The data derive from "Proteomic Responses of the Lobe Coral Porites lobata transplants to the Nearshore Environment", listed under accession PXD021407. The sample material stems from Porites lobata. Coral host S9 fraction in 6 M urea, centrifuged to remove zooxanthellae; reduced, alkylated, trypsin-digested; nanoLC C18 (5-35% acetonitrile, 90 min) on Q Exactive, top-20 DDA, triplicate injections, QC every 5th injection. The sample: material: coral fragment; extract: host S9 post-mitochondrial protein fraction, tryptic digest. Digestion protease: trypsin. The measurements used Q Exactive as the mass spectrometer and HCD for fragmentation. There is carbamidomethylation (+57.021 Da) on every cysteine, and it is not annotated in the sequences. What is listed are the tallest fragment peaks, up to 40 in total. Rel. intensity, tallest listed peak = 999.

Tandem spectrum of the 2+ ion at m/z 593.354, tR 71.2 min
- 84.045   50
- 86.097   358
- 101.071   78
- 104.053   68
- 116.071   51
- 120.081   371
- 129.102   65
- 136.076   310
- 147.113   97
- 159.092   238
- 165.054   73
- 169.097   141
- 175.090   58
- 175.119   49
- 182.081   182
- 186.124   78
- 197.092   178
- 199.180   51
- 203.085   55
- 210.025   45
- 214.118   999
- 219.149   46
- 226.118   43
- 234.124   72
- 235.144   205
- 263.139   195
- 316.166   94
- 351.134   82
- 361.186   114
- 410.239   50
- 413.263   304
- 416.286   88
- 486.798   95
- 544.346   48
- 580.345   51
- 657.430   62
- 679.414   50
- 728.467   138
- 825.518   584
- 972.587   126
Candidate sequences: {"VNFPALQGLVK": "almost certain"}
PTMs: none | Calculated mass: 1184.6917 Da | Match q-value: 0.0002 | Source protein: Sushi, von Willebrand factor type A, EGF and pentraxin domain-containing protein 1 (PLOB_00031177, A0ABN8MTQ9) | Protein positions: 262-272 | Organism: Porites lobata
What each peak is:
84.045  immonium Q-NH3
86.097  immonium L/I
101.071  immonium Q
120.081  immonium F
129.102  y1-H2O
147.113  y1
169.097  int(PA)
186.124  a2
197.092  b2-NH3
214.118  b2
316.166  int(FPA)
361.186  b3
410.239  int(PALQ)
413.263  y8^2
416.286  y4
486.798  y9^2
544.346  y5
580.345  int(PALQGL)
657.430  y6
728.467  y7
825.518  y8
972.587  y9